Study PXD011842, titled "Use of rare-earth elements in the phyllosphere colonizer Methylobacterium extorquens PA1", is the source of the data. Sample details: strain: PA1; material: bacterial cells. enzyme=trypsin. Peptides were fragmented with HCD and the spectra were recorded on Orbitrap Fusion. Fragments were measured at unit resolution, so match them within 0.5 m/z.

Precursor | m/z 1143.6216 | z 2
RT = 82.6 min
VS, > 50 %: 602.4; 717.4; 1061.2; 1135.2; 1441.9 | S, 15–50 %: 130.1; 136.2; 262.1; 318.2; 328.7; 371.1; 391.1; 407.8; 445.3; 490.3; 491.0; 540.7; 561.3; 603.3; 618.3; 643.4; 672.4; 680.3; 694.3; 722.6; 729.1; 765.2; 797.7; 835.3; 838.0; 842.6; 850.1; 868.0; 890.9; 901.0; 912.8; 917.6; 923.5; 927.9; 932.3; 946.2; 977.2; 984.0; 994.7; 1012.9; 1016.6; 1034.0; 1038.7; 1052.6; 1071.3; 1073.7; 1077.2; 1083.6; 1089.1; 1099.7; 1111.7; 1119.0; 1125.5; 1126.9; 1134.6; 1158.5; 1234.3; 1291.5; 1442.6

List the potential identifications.
GYLGVQVQPVTKDIADGLGLDK
Confidence: near certain, 99%
Could also be: -

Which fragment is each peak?
262.1	y2
602.4	y6
1016.6	y10
1441.9	y14
835.3	y16++
977.2	y19++
1034.0	y20++
391.1	b4
490.3	b5
618.3	b6
130.1	y1-NH3
717.4	y7 or b7
1134.6	precursor-H2O++
136.2	immonium Y
603.3	y6 M+1